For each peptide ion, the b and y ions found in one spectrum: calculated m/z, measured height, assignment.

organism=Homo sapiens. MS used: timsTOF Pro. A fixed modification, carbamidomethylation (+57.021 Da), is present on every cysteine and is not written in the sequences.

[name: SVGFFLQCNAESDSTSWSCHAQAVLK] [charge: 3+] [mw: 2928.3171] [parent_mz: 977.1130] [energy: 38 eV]
mz  Abund  label
391.198  69  b4
507.263  75  y9^2
538.266  29  b5
629.398  42  y6
651.350  35  b6
779.409  46  b7
903.410  40  y16^2
938.928  65  y17^2
995.950  100  y18^2
1013.520  42  y9
1053.482  35  b9
1075.965  34  y19^2
1139.994  73  y20^2
1196.536  37  y21^2
1270.071  43  y22^2
1589.738  46  y14

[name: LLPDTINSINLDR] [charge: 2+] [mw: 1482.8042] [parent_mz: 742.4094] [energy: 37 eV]
mz  Abund  label
227.175  49  b2
290.146  40  y2
403.230  52  y3
517.273  40  y4
630.357  49  y5
653.387  27  b6
717.389  33  y6
767.430  29  b7
831.432  100  y7
944.516  26  y8
1045.564  15  y9
1160.591  18  y10
1257.643  39  y11

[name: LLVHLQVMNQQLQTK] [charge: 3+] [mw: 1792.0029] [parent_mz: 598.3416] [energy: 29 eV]
mz  Abund  label
376.219  61  y3
489.303  73  y4
576.387  70  b5
617.362  40  y5
704.445  53  b6
745.420  65  y6
783.925  95  y13^2
803.514  100  b7
859.463  90  y7
934.554  68  b8
990.504  50  y8
1048.597  62  b9
1089.572  47  y9

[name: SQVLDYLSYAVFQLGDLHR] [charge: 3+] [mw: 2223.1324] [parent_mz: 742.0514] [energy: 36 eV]
mz  Abund  label
216.098  47  b2
315.166  49  b3
425.262  45  y3
428.250  67  b4
493.264  80  y8^2
543.277  59  b5
597.310  35  y5
706.341  32  b6
710.394  100  y6
759.907  66  y13^2
838.453  45  y7
898.952  55  y15^2
955.494  43  y16^2
985.521  31  y8
1155.627  22  y10
1318.690  44  y11

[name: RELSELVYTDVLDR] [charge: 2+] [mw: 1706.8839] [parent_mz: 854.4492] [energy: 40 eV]
mz  Abund  label
502.298  98  y4
615.310  57  b5
617.325  58  y5
728.394  37  b6
827.462  39  b7
990.525  46  b8
1206.600  100  b10
1418.753  33  b12
1422.747  52  y12
1533.780  41  b13

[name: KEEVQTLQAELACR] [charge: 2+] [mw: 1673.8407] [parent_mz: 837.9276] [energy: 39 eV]
mz  Abund  label
335.150  55  y2
387.187  42  b3
486.256  61  b4
519.271  41  y4
614.314  71  b5
715.362  58  b6
719.350  61  y6
828.446  73  b7
847.409  97  y7
956.505  38  b8
960.493  72  y8
1027.542  100  b9
1061.541  20  y9
1340.706  45  b12

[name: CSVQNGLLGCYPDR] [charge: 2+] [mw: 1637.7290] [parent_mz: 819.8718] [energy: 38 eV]
mz  Abund  label
347.138  35  b3
387.199  20  y3
475.197  28  b4
550.262  26  y4
589.240  55  b5
710.293  19  y5
759.345  26  b7
767.314  94  y6
872.429  26  b8
880.398  41  y7
929.451  49  b9
993.482  20  y8
1050.504  37  y9
1089.482  43  b10
1164.547  100  y10
1252.545  26  b11
1292.605  45  y11
1349.598  21  b12
1391.674  25  y12

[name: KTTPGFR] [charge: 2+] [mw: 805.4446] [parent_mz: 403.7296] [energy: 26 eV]
mz  Abund  label
322.187  26  y2
331.198  30  b3
379.209  16  y3
476.262  53  y4
577.309  56  y5
678.357  100  y6

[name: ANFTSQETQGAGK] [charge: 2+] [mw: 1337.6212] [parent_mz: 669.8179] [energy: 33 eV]
mz  Abund  label
332.193  31  y4
333.156  30  b3
434.203  38  b4
460.251  33  y5
521.235  22  b5
561.299  100  y6
690.342  46  y7
818.400  14  y8
905.432  44  y9
1006.480  51  y10
1007.443  18  b9
1135.501  21  b11
1153.548  35  y11

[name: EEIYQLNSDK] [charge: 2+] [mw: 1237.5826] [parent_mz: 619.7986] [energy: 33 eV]
mz  Abund  label
259.092  90  b2
372.177  100  b3
463.215  42  y4
576.299  52  y5
704.357  62  y6
867.421  66  y7
980.505  20  y8
1092.484  9  b9

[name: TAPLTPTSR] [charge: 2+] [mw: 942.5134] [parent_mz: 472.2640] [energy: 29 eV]
mz  Abund  label
363.199  62  y3
460.251  70  y4
561.299  100  y5
674.383  92  y6
771.436  72  y7
842.473  37  y8

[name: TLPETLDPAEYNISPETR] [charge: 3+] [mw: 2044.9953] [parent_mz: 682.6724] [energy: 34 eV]
mz  Abund  label
502.262  79  y4
589.294  69  y5
590.286  50  y10^2
638.812  68  y11^2
696.326  25  y12^2
702.378  100  y6
770.393  29  b7
816.421  31  y7
979.484  61  y8
1067.526  28  b10
1108.527  49  y9
1276.617  29  y11
1344.632  30  b12